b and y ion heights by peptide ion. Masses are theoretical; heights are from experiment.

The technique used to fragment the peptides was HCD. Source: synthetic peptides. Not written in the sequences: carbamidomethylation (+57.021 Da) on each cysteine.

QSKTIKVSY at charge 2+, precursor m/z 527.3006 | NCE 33
182.081 : 63 (y1)
216.098 : 6 (b2)
269.113 : 100 (y2)
344.193 : 2 (b3)
368.182 : 6 (y3)
393.248 : 1 (b7++)
419.755 : 7 (y7++)
436.764 : 16 (b8++)
445.241 : 5 (b4)
463.271 : 5 (y8++)
496.277 : 29 (y4)
558.325 : 11 (b5)
609.361 : 11 (y5)
686.420 : 4 (b6)
710.408 : 16 (y6)
785.488 : 5 (b7)
838.503 : 12 (y7)
872.520 : 2 (b8)
925.535 : 4 (y8)

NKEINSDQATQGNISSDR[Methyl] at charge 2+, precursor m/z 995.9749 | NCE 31
189.135 : 51 (y1)
243.145 : 49 (b2)
372.188 : 96 (b3)
391.194 : 12 (y3)
478.226 : 63 (y4)
485.272 : 61 (b4)
591.310 : 27 (y5)
599.315 : 12 (b5)
686.347 : 8 (b6)
705.353 : 21 (y6)
762.374 : 75 (y7)
801.374 : 48 (b7)
890.433 : 36 (y8)
929.432 : 14 (b8)
938.953 : 34 (y17++)
991.480 : 89 (y9)
1000.469 : 14 (b9)
1062.517 : 76 (y10)
1190.576 : 84 (y11)
1229.576 : 14 (b11)
1305.603 : 52 (y12)
1392.635 : 64 (y13)
1506.678 : 100 (y14)
1619.762 : 45 (y15)
1748.805 : 28 (y16)

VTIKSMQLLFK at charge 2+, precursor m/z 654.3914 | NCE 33
147.113 : 37 (y1)
201.123 : 36 (b2)
294.181 : 62 (y2)
314.207 : 1 (b3)
394.720 : 7 (b7++)
407.265 : 17 (y3)
442.302 : 3 (b4)
451.262 : 6 (b8++)
497.791 : 45 (y8++)
507.804 : 2 (b9++)
520.349 : 10 (y4)
529.334 : 7 (b5)
554.333 : 29 (y9++)
604.857 : 38 (y10++)
648.408 : 8 (y5)
660.375 : 2 (b6)
779.448 : 16 (y6)
788.433 : 15 (b7)
866.480 : 100 (y7)
901.518 : 22 (b8)
994.575 : 58 (y8)
1014.602 : 13 (b9)
1107.659 : 22 (y9)
1161.670 : 3 (b10)
1208.707 : 4 (y10)

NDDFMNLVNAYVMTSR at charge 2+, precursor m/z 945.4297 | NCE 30
175.119 : 8 (y1)
230.077 : 33 (b2)
262.151 : 7 (y2)
345.104 : 40 (b3)
363.199 : 7 (y3)
492.173 : 19 (b4)
494.239 : 23 (y4)
593.308 : 21 (y5)
756.371 : 27 (y6)
827.408 : 27 (y7)
850.340 : 8 (b7)
941.451 : 100 (y8)
1040.519 : 85 (y9)
1153.603 : 25 (y10)
1267.646 : 67 (y11)
1398.687 : 33 (y12)
1545.755 : 7 (y13)

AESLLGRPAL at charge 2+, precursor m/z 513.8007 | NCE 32
132.102 : 1 (y1)
201.087 : 35 (b2)
288.119 : 19 (b3)
300.192 : 10 (y3)
313.703 : 3 (y6++)
401.203 : 5 (b4)
456.293 : 4 (y4)
513.314 : 100 (y5)
626.398 : 82 (y6)
727.410 : 6 (b7)
739.482 : 20 (y7)
826.515 : 68 (y8)

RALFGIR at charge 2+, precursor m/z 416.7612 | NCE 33
175.119 : 94 (y1)
228.146 : 4 (b2)
273.163 : 4 (b5++)
288.203 : 5 (y2)
341.230 : 16 (b3)
345.224 : 12 (y3)
488.298 : 15 (b4)
492.293 : 24 (y4)
545.319 : 100 (b5)
605.377 : 46 (y5)
658.404 : 32 (b6)
676.414 : 74 (y6)

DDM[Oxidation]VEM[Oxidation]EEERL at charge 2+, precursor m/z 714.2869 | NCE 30
231.061 : 4 (b2)
288.203 : 13 (y2)
378.097 : 100 (b3)
417.246 : 15 (y3)
477.165 : 11 (b4)
546.288 : 16 (y4)
599.260 : 9 (y9++)
606.208 : 8 (b5)
675.331 : 21 (y5)
753.243 : 3 (b6)
822.366 : 42 (y6)
951.409 : 75 (y7)
1050.477 : 33 (y8)

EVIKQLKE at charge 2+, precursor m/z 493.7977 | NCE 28
148.060 : 43 (y1)
229.118 : 64 (b2)
276.155 : 50 (y2)
323.200 : 14 (y5++)
379.742 : 50 (y6++)
389.239 : 14 (y3)
420.271 : 29 (b7++)
429.276 : 43 (y7++)
517.298 : 29 (y4)
598.356 : 14 (b5)
645.393 : 71 (y5)
711.440 : 29 (b6)
758.477 : 100 (y6)

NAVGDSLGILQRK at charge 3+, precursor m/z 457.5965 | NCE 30
147.113 : 13 (y1)
186.087 : 29 (b2)
272.682 : 5 (y4++)
285.156 : 12 (b3)
303.214 : 4 (y2)
357.735 : 13 (y6++)
414.277 : 8 (y7++)
431.272 : 18 (y3)
457.793 : 35 (y8++)
515.306 : 9 (y9++)
543.817 : 100 (y10++)
593.351 : 49 (y11++)
628.870 : 11 (y12++)
657.441 : 9 (y5)
714.462 : 59 (y6)
827.546 : 8 (y7)
914.578 : 5 (y8)
1086.627 : 7 (y10)

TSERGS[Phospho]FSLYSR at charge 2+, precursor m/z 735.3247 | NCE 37
175.119 : 100 (y1)
189.087 : 30 (b2)
262.151 : 29 (y2)
425.214 : 44 (y3)
474.231 : 36 (b4)
531.252 : 14 (b5)
538.298 : 27 (y4)
625.330 : 41 (y5)
772.399 : 58 (y6)